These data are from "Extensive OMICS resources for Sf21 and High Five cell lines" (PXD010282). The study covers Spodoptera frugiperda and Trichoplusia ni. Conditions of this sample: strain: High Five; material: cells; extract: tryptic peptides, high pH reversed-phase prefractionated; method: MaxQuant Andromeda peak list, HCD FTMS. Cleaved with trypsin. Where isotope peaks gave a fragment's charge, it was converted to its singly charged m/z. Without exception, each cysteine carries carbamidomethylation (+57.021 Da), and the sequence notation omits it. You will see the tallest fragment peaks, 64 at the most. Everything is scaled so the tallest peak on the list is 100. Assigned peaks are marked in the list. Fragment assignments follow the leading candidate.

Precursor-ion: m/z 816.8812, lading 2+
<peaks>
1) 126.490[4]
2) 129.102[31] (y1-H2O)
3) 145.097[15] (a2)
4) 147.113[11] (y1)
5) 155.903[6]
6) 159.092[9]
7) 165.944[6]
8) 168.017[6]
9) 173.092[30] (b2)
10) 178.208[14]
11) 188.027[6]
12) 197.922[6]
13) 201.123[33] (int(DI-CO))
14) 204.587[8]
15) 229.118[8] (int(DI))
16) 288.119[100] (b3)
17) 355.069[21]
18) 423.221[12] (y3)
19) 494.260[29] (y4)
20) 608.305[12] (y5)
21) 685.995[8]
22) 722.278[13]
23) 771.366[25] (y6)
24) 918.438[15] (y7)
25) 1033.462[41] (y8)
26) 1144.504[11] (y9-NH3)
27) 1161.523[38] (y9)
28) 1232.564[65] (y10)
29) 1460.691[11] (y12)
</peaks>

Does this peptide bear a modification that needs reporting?
No, nothing to report.

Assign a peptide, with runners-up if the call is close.
TADIAQDFYNAFEK
Conf.: 0.99

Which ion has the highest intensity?
The identity of the m/z 288.119 peak is b3: the first 3 residues (TAD), charge 1+.

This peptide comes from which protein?
E3 SUMO-protein ligase RanBP2-like (LOC113492734, A0A7E5VD10, Trichoplusia ni), residues 1362 to 1375.

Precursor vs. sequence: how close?
theoretical_mz=816.8807; error=+0.7 ppm.